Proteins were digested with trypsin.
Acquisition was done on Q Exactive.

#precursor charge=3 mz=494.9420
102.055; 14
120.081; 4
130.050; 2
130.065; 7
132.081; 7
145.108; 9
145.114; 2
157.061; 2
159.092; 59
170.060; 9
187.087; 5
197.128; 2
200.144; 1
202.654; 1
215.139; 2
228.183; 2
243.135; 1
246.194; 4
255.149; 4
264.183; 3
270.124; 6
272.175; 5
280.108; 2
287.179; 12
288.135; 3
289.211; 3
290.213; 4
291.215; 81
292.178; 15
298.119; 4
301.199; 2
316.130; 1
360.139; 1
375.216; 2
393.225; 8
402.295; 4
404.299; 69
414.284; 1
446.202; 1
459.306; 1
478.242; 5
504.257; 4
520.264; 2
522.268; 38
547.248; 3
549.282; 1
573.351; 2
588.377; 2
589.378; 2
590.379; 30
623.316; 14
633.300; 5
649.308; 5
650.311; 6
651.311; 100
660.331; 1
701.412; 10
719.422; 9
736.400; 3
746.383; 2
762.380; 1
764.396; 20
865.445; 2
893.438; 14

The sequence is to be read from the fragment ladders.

Taking the precursor at m/z 494.9420 with its charge of 3+, we get a neutral mass of 1481.804 Da.

Beginning at water plus a proton (19.018), read the y ions from the C-terminus:
y1 291.215: +272.197 = K(+144.10)
y2 404.299: +113.084 = L/I
y3 590.379: +186.080 = W
y4 719.422: +129.043 = E
Last y ion to whole peptide (MH+): 763.39 = a gap of unknown composition

b series, N-terminal residue first, counted from a proton (1.007):
b1 292.178: +291.171 = F with the terminal +144.10
b2 393.225: +101.047 = T
b3 522.268: +129.043 = E
b4 651.311: +129.043 = E
b5 764.396: +113.085 = L/I
b6 893.438: +129.042 = E
From: last b ion; to: whole peptide (MH+ - H2O); difference: 571.36 = a gap of unknown composition

Matched peptide: [iTRAQ4plex]-FTEEIEWLK[iTRAQ4plex]. Calculated mass: 1481.801 Da. The ladders do not distinguish L from I.

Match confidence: confident
Peaks accounted for: {"immonium E": 102.06, "immonium F": 120.08, "tag ion": 145.11, "immonium W": 159.09, "y2++": 202.65, "int. EI-CO": 215.14, "int. EI": 243.14, "a1+": 264.18, "y3-NH3++": 287.18, "int. EW-CO": 288.14, "y1+": 291.22, "b1+": 292.18, "int. EW-H2O": 298.12, "int. EW": 316.13, "int. TEE": 360.14, "b2-H2O+": 375.22, "b2+": 393.23, "y2+": 404.30, "b3-H2O+": 504.26, "b3+": 522.27, "y3-NH3+": 573.35, "y3+": 590.38, "a4+": 623.32, "b4-H2O+": 633.30, "b4+": 651.31, "y4-H2O+": 701.41, "y4+": 719.42, "a5+": 736.40, "b5-H2O+": 746.38, "b5+": 764.40, "a6+": 865.45, "b6+": 893.44}